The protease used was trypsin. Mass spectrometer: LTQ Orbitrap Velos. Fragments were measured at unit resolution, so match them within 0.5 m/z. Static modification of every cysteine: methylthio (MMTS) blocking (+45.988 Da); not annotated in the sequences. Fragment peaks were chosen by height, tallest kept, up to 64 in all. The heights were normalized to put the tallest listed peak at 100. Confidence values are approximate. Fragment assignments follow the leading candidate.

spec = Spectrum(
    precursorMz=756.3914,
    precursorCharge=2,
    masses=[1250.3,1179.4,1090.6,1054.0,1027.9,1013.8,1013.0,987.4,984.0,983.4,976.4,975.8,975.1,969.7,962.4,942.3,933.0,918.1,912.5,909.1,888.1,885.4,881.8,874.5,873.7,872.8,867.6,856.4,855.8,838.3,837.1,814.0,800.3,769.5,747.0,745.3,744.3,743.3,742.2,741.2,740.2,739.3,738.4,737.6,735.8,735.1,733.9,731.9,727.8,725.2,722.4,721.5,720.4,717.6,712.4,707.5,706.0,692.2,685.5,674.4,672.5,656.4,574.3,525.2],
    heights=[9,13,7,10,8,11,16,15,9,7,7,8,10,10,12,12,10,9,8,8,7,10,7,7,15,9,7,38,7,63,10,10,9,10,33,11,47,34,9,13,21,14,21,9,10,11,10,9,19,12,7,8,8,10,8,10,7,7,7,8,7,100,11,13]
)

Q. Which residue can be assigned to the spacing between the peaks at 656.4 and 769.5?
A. The observed gap, 113.1, agrees with the residue mass of leucine or isoleucine (L/I), 113.1.

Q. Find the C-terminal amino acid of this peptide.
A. Lysine (K)

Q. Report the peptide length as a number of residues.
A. Residues: 15.

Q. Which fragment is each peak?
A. [(656.4, "y6"), (769.5, "y7"), (987.4, "y9"), (672.5, "y13^2"), (525.2, "b6"), (743.3, "b8"), (1179.4, "b12"), (725.2, "b8-H2O"), (838.3, "b9-H2O"), (856.4, "y8 or b9"), (747.0, "precursor-H2O^2")]

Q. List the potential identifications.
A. [Gln->pyro-Glu]-QGGLGEMSIPLLADK
Assignment confidence: almost certain, 99%
Other candidates: none found